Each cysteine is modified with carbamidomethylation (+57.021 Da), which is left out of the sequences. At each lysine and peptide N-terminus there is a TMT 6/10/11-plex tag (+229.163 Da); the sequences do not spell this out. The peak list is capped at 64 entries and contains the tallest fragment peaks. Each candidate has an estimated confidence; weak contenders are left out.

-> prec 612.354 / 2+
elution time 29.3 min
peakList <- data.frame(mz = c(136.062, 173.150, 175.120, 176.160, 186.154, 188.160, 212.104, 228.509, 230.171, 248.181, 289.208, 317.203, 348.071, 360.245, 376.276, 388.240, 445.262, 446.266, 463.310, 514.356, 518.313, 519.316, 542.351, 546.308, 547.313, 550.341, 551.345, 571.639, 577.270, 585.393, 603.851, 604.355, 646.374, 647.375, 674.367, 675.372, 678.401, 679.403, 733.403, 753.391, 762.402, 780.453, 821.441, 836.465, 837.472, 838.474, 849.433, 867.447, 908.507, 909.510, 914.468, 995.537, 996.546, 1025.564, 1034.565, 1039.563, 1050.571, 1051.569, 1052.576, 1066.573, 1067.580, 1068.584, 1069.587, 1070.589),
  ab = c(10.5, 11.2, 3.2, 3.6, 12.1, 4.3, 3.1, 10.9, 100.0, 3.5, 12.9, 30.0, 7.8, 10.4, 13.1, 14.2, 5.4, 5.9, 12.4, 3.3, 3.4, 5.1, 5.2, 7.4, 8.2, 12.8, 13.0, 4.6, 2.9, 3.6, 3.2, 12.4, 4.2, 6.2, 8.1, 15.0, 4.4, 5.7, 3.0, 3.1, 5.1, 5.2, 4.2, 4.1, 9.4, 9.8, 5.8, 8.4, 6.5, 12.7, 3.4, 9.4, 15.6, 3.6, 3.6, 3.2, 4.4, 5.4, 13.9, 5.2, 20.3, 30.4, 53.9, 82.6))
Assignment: SAGTQSSK (confident)
Modified residues: only the fixed ones
Chemical formula: C45[13C]8H92N12[15N]2O18
Monoisotopic mass: 1222.6923 Da
Intensity explained: 33%
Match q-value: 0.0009
Organism: Saccharomyces cerevisiae
Measured neutral mass: 1222.693 Da
Peak labels: 230.17: cleaved tag, 317.20: b1, 388.24: b2, 376.28: y1, 289.21: a1, 550.34: y3, 463.31: y2, 360.25: a2, 674.37: b5, 546.31: b4, 445.26: b3, 678.40: y4, 646.37: a5, 836.47: y6, 518.31: a4

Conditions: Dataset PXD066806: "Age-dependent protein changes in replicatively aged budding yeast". This one is from Saccharomyces cerevisiae. Nuclei isolated with a kit, bead-beaten in urea buffer, reduced, alkylated, methanol/chloroform precipitated, trypsin digested, C18 desalted, TMT labelled and pooled; nano C18 LC, 2 h gradient, Q Exactive HF-X, HCD MS2. Experimental condition: strain: BY4743 (diploid); material: isolated nuclei. The digestion used trypsin.